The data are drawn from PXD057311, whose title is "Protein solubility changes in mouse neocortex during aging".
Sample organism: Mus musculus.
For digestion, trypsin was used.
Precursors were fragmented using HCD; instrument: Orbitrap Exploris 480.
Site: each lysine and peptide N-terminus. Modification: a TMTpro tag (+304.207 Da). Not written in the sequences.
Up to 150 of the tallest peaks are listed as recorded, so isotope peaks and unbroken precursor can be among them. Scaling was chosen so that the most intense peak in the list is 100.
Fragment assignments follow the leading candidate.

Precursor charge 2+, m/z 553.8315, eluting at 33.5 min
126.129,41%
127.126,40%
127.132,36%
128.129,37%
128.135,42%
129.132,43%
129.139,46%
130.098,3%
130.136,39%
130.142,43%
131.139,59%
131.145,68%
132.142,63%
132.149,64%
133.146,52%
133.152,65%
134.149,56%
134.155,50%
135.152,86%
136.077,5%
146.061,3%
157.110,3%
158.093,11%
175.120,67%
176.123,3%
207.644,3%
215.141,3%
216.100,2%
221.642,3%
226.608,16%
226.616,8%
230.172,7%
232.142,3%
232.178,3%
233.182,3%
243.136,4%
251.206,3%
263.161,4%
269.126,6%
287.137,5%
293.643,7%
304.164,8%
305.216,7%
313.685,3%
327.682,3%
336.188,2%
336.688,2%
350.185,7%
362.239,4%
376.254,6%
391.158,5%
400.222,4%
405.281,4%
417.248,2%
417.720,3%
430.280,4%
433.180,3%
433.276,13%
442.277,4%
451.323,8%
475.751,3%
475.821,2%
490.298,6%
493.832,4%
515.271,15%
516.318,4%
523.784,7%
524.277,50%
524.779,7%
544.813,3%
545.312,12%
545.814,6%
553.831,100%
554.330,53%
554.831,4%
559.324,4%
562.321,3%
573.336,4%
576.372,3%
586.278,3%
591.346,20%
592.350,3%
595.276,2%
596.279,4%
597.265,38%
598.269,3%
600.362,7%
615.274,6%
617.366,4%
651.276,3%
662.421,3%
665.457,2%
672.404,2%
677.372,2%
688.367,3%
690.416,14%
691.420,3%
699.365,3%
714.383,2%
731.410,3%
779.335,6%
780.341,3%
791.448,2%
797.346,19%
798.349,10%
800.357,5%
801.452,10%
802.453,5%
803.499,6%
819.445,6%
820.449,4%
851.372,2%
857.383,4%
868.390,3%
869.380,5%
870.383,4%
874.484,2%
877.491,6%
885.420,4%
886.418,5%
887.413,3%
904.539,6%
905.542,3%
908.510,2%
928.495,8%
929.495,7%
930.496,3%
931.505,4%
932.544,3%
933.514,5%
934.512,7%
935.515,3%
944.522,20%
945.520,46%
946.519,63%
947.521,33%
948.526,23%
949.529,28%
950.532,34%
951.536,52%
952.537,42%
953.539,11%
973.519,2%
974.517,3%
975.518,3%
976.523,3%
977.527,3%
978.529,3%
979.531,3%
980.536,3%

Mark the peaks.
175.120: y1, 304.164: y2, 417.248: y3, 516.318: y4, 617.366: y5, 731.410: y6, 376.254: b1, 490.298: b2, 591.346: b3, 690.416: b4, 803.499: b5, 932.544: b6, 157.110: y1-H2O, 158.093: y1-NH3, 287.137: y2-NH3, 400.222: y3-NH3, 714.383: y6-NH3, 573.336: b3-H2O, 672.404: b4-H2O, 662.421: a4, 553.831: parent²⁺, 305.216: cleaved tag, 126.129: reporter, 127.126: reporter, 127.132: reporter, 128.129: reporter, 128.135: reporter, 129.132: reporter, 129.139: reporter, 130.136: reporter, 130.142: reporter, 131.139: reporter, 131.145: reporter, 132.142: reporter, 132.149: reporter, 133.146: reporter, 133.152: reporter, 134.149: reporter, 134.155: reporter, 135.152: reporter, 176.123: y1 13C, 554.330: parent²⁺ 13C, 554.831: parent²⁺ 13C2, 592.350: b3 13C, 691.420: b4 13C

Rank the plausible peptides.
1. ANTVLER [confident, 99%]